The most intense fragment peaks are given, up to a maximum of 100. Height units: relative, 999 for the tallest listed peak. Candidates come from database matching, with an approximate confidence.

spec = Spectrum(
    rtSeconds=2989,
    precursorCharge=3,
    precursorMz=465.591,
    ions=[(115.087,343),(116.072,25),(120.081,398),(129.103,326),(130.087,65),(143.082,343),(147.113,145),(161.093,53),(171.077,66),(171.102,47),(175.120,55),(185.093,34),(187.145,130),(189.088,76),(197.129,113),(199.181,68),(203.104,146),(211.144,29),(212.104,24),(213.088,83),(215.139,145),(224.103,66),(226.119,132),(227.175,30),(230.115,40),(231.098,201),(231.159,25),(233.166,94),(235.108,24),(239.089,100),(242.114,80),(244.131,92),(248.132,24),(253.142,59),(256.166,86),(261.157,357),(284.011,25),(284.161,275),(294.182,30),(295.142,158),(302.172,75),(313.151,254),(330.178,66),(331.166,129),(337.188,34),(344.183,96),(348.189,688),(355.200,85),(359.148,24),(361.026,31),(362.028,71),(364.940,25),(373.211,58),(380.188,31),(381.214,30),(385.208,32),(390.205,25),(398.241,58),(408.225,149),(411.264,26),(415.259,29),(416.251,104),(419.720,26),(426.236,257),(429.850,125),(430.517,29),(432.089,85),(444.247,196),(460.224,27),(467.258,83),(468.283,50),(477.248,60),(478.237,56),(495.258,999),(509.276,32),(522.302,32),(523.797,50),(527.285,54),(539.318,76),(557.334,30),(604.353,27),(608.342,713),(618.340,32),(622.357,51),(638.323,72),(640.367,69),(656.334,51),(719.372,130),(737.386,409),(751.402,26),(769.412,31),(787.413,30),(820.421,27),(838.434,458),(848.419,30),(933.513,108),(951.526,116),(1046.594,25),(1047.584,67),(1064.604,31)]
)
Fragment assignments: y1 +K at 147.113 | y2 +N at 261.157 | y3 +S at 348.189 | y4 +F at 495.258 | y4^2+ at 248.132 | y5 +L at 608.342 | y6 +E at 737.386 | y7 +T at 838.434 | y7^2+ at 419.720 | y8 +L at 951.526 | y9 +L at 1064.604 | b2 +AA at 143.082 | b3 +S at 230.115 | b4 +T at 331.166 | b5 +L at 444.247 | b6 +L at 557.334 | b10 at 1047.584 | y1-H2O at 129.103 | y1-NH3 at 130.087 | y2-NH3 at 244.131 | y3-H2O at 330.178 | y4-H2O at 477.248 | y4-NH3 at 478.237 | y6-H2O at 719.372 | y7-H2O at 820.421 | y8-H2O at 933.513 | y8-H2O^2+ at 467.258 | y9-H2O at 1046.594 | y9-H2O^2+ at 523.797 | b3-H2O at 212.104 | b4-H2O at 313.151 | b5-H2O at 426.236 | b6-H2O at 539.318 | b7-H2O at 640.367 | b8-H2O at 769.412 | a2 at 115.087 | a5 at 416.251 | internal-ST-CO at 161.093 | internal-ST-H2O at 171.077 | internal-TL-CO at 187.145 | internal-ST at 189.088 | internal-TL-H2O at 197.129 | internal-LL-CO at 199.181 | internal-TE-CO at 203.104 | internal-TE-H2O at 213.088 | internal-TL at 215.139 | internal-LL at 227.175 | internal-TE at 231.098 | internal-FS at 235.108 | internal-STL-H2O at 284.161 | internal-STL at 302.172 | internal-LTE at 344.183 | internal-ASTL at 373.211 | internal-ELF at 390.205 | internal-STLL at 415.259 | imm(F) at 120.081
Possible sequences: {"AASTLLTELFSNK": "99%"}
Modified residues: none; Formula: C62H103N15O21; Monoisotopic mass: 1393.7453 Da; Backbone bonds with an ion: 11 of 12; Species: Homo sapiens; Neutral mass: 1393.751 Da; Order taken from the database: none

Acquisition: In terms of species, the sample is from Homo sapiens. Fragmentation | HCD.